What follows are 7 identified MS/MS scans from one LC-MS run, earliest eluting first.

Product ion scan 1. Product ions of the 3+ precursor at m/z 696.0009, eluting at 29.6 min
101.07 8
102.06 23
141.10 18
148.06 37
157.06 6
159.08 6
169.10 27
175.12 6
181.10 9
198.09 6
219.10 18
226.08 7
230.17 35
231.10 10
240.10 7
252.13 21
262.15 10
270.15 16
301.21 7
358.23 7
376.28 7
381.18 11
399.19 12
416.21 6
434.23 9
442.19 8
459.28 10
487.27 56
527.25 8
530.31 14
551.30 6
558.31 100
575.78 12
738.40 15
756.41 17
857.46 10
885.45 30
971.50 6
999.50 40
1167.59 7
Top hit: [TMT6plex]-AGEAPTENPAPATEQSSAE, 99%
PTMs: a TMT 6/10/11-plex tag on the N-terminus
Molecular formula: C83[13C]4H137N22[15N]O36
Neutral mass: 2084.981 Da
Order not shown by the fragments: P5-T6, P9-A10, P11-S17
Peak identities: 148.06 -> y1, 219.10 -> y2, 301.21 -> b1, 358.23 -> b2, 487.27 -> b3, 558.31 -> b4, 756.41 -> b6, 885.45 -> b7, 999.50 -> b8, 1167.59 -> b10, 738.40 -> b6-H2O, 459.28 -> a3, 530.31 -> a4, 857.46 -> a7, 971.50 -> a8, 141.10 -> internal AP-CO, 159.08 -> internal SA, 169.10 -> internal AP, 231.10 -> internal TE, 252.13 -> internal APT-H2O, 270.15 -> internal APT, 399.19 -> internal EAPT, 442.19 -> internal PTEN, 527.25 -> internal PATEQ, 101.07 -> immonium Q, 102.06 -> immonium E, 230.17 -> intact tag

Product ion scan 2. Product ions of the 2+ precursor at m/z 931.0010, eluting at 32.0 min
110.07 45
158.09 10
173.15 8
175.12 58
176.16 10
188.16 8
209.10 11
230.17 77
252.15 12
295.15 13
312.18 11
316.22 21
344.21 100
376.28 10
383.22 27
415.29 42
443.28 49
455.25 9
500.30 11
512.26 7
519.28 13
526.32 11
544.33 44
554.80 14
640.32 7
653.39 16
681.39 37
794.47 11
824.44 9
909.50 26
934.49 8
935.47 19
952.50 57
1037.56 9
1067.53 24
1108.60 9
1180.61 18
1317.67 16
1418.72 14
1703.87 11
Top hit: [TMT6plex]-NVTHIDQALQEAHR, 99%
PTMs: a TMT 6/10/11-plex tag on the N-terminus
Molecular formula: C76[13C]4H130N25[15N]O25
Neutral mass: 1859.987 Da
Order not shown by the fragments: none
Peak identities: 175.12 -> y1, 312.18 -> y2, 383.22 -> y3, 512.26 -> y4, 640.32 -> y5, 824.44 -> y7, 952.50 -> y8, 1067.53 -> y9, 1180.61 -> y10, 1317.67 -> y11, 1418.72 -> y12, 344.21 -> b1, 443.28 -> b2, 544.33 -> b3, 681.39 -> b4, 794.47 -> b5, 909.50 -> b6, 1037.56 -> b7, 519.28 -> b7++, 1108.60 -> b8, 554.80 -> b8++, 158.09 -> y1-NH3, 295.15 -> y2-NH3, 934.49 -> y8-H2O, 935.47 -> y8-NH3, 526.32 -> b3-H2O, 316.22 -> a1, 415.29 -> a2, 653.39 -> a4, 209.10 -> internal AH, 110.07 -> immonium H, 230.17 -> intact tag

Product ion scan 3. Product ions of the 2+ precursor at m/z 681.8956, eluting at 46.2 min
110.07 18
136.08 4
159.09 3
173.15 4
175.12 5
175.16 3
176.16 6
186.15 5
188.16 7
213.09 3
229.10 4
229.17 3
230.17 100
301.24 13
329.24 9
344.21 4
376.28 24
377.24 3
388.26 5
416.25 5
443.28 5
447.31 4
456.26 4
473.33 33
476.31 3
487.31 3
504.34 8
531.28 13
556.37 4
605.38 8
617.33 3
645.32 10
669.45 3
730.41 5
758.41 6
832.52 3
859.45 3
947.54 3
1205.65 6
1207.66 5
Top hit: [TMT6plex]-WDNLTQK[TMT6plex], 99%
PTMs: a TMT 6/10/11-plex tag on the N-terminus and a TMT 6/10/11-plex tag on K7
Molecular formula: C56[13C]8H101N13[15N]2O17
Neutral mass: 1361.777 Da
Order not shown by the fragments: none
Peak identities: 376.28 -> y1, 504.34 -> y2, 605.38 -> y3, 832.52 -> y5, 947.54 -> y6, 416.25 -> b1, 531.28 -> b2, 645.32 -> b3, 758.41 -> b4, 859.45 -> b5, 487.31 -> y2-NH3, 388.26 -> a1, 617.33 -> a3, 730.41 -> a4, 159.09 -> immonium W, 230.17 -> intact tag

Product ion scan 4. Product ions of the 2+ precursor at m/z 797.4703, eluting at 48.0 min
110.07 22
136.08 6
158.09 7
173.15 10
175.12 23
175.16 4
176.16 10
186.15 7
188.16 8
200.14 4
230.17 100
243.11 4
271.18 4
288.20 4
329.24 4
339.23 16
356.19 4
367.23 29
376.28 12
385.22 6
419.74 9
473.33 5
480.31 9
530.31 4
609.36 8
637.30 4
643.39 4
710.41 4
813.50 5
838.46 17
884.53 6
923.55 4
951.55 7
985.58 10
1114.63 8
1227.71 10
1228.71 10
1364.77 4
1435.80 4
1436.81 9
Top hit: [TMT6plex]-HLETAGILGANIR, 99%
PTMs: a TMT 6/10/11-plex tag on the N-terminus
Molecular formula: C67[13C]4H121N20[15N]O20
Neutral mass: 1592.926 Da
Order not shown by the fragments: G9-N11
Peak identities: 175.12 -> y1, 288.20 -> y2, 530.31 -> y5, 643.39 -> y6, 813.50 -> y8, 884.53 -> y9, 985.58 -> y10, 1114.63 -> y11, 1227.71 -> y12, 367.23 -> b1, 480.31 -> b2, 609.36 -> b3, 710.41 -> b4, 838.46 -> b6, 419.74 -> b6++, 951.55 -> b7, 158.09 -> y1-NH3, 271.18 -> y2-NH3, 385.22 -> y3-NH3, 339.23 -> a1, 923.55 -> a7, 243.11 -> internal GAN, 356.19 -> internal LGAN, 110.07 -> immonium H, 230.17 -> intact tag, 1228.71 -> y12 M+1

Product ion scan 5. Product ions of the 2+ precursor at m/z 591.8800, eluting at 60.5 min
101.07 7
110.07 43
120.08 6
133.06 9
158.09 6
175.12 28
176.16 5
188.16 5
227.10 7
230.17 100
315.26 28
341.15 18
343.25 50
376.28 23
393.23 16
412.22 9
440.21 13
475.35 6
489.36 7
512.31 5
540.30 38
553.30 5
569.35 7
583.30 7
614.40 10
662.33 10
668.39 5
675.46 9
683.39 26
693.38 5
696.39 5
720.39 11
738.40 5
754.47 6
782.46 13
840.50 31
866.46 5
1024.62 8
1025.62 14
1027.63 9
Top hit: [TMT6plex]-LPENVLLR, 90%
PTMs: a TMT 6/10/11-plex tag on the N-terminus
Molecular formula: C51[13C]4H96N13[15N]O14
Neutral mass: 1181.745 Da
Order not shown by the fragments: P2-E3
Peak identities: 175.12 -> y1, 614.40 -> y5, 840.50 -> y7, 343.25 -> b1, 569.35 -> b3, 683.39 -> b4, 782.46 -> b5, 158.09 -> y1-NH3, 315.26 -> a1, 754.47 -> a5, 341.15 -> internal PEN, 440.21 -> internal PENV, 553.30 -> internal PENVL, 230.17 -> intact tag

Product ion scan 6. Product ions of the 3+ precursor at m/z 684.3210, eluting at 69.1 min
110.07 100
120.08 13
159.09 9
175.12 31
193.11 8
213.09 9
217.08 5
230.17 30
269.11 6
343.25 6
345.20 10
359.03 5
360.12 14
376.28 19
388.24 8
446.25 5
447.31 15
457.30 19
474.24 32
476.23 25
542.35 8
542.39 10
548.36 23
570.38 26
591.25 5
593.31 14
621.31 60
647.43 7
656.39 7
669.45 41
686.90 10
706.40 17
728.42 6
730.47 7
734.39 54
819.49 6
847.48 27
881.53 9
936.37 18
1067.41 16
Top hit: [TMT6plex]-DEFLLHMSEEDWDR, 99%
PTMs: a TMT 6/10/11-plex tag on the N-terminus
Molecular formula: C87[13C]4H132N21[15N]O30S
Neutral mass: 2049.941 Da
Order not shown by the fragments: S8-E10, W12-D13
Peak identities: 175.12 -> y1, 476.23 -> y3, 591.25 -> y4, 936.37 -> y7, 1067.41 -> y8, 345.20 -> b1, 474.24 -> b2, 621.31 -> b3, 734.39 -> b4, 847.48 -> b5, 446.25 -> a2, 593.31 -> a3, 706.40 -> a4, 819.49 -> a5, 217.08 -> internal SE, 269.11 -> internal HM, 110.07 -> immonium H, 120.08 -> immonium F, 159.09 -> immonium W, 230.17 -> intact tag

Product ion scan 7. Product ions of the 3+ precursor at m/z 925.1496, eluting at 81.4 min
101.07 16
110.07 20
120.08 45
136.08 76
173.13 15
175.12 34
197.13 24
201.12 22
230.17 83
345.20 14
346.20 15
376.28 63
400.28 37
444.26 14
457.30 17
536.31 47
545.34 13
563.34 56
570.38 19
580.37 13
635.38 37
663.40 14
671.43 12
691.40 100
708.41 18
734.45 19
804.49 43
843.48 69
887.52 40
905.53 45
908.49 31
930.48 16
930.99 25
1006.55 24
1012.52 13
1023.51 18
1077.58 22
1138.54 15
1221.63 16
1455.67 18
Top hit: [TMT6plex]-GLYQLTINSVTTDDDAEYTVVAR, 99%
PTMs: a TMT 6/10/11-plex tag on the N-terminus
Molecular formula: C118[13C]4H194N29[15N]O43
Neutral mass: 2772.427 Da
Order not shown by the fragments: G1-L2, I7-V10, T11-D13, A16-E17, T19-A22
Peak identities: 175.12 -> y1, 545.34 -> y5, 708.41 -> y6, 908.49 -> y8, 1023.51 -> y9, 1138.54 -> y10, 1455.67 -> y13, 400.28 -> b2, 563.34 -> b3, 691.40 -> b4, 804.49 -> b5, 905.53 -> b6, 887.52 -> b6-H2O, 663.40 -> a4, 173.13 -> internal VT-CO, 201.12 -> internal VT, 101.07 -> immonium Q, 136.08 -> immonium Y, 230.17 -> intact tag

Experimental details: organism=Mus musculus. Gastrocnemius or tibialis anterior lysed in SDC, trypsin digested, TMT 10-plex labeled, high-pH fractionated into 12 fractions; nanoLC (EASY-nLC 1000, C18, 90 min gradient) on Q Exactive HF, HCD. Conditions of this sample: material: skeletal muscle. Proteolysis was carried out with trypsin. MS instrument: Q Exactive HF.